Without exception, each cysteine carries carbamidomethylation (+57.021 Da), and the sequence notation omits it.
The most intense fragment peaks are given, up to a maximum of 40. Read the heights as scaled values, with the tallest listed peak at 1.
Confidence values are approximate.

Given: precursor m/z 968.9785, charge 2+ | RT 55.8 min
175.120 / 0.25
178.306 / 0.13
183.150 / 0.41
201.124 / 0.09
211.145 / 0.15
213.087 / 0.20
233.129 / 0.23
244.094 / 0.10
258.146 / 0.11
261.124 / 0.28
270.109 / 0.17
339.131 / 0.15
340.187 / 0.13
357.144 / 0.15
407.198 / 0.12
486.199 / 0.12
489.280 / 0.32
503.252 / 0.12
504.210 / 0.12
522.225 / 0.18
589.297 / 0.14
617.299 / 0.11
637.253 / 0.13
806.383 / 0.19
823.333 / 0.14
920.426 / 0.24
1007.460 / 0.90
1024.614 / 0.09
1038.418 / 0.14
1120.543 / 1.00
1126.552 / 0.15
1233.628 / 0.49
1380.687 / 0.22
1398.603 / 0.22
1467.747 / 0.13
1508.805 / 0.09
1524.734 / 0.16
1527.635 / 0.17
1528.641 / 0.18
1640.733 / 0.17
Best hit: LSPDGSFILSNAMDNTVR
Confidence in the match: 99%
Mods: none | Molecular formula: C82H133N23O29S | Theoretical neutral mass: 1935.9360 Da | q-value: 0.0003 | Measured neutral mass: 1935.942 Da | Order taken from the database: L1-S2, P3-S6, A12-D14, N15-V17
Fragment annotation: 175.120 = y1; 201.124 = b2; 213.087 = PD internal; 270.109 = PDG internal; 357.144 = SPDG internal; 489.280 = y4; 504.210 = PDGSF internal; 806.383 = y7; 920.426 = y8; 1007.460 = y9; 1120.543 = y10; 1233.628 = y11; 1380.687 = y12

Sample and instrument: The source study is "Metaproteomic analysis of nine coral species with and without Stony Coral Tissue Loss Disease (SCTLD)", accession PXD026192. Proteolytic enzyme: trypsin. Source instrument: Orbitrap Fusion Lumos.